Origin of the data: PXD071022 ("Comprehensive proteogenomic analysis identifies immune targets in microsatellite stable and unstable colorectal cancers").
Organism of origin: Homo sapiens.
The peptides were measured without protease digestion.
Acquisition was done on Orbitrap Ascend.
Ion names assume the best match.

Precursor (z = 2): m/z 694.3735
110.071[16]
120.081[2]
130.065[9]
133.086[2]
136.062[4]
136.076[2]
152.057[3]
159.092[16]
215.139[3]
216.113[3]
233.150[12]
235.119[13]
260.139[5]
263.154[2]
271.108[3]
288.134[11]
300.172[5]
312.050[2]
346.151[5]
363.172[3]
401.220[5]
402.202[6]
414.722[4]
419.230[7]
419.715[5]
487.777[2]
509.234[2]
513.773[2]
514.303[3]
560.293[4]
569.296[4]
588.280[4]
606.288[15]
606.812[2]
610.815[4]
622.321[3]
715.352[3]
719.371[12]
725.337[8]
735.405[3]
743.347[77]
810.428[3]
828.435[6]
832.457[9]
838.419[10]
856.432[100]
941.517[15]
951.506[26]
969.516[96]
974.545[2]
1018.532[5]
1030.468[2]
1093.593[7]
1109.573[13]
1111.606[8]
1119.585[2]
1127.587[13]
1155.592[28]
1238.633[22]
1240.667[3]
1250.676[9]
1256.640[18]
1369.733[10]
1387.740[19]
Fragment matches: 856.43 is b(7); 969.52 is b(8); 743.35 is b(6); 1155.59 is b(9); 951.51 is b(8)-H2O; 1238.63 is b(10)-H2O; 1387.74 is parent; 1256.64 is b(10); 110.07 is immonium H; 159.09 is immonium W; 941.52 is a(8); 606.29 is b(5); 235.12 is b(2); 719.37 is PELEHI internal; 233.15 is y(2); 288.13 is WT internal; 838.42 is b(7)-H2O; 1250.68 is y(10); 725.34 is b(6)-H2O; 419.23 is y(3); 828.44 is a(7); 260.14 is WT-CO internal; 401.22 is y(3)-H2O; 346.15 is b(3)-H2O; 300.17 is IW internal; 419.72 is b(7)-H2O++; 569.30 is b(9)-H2O++; 588.28 is b(5)-H2O; 715.35 is a(6); 514.30 is y(4)-H2O; 363.17 is b(6)-H2O++; 215.14 is y(2)-H2O; 509.23 is ELEH internal
Candidate sequences: {"HPELEHIIWTL": "firm"}
Formula: C66H98N16O17
Mass error: +2.1 ppm
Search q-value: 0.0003
Taxon: Homo sapiens
Neutral mass: 1386.732 Da
Residues whose order the peaks leave open: E3-E5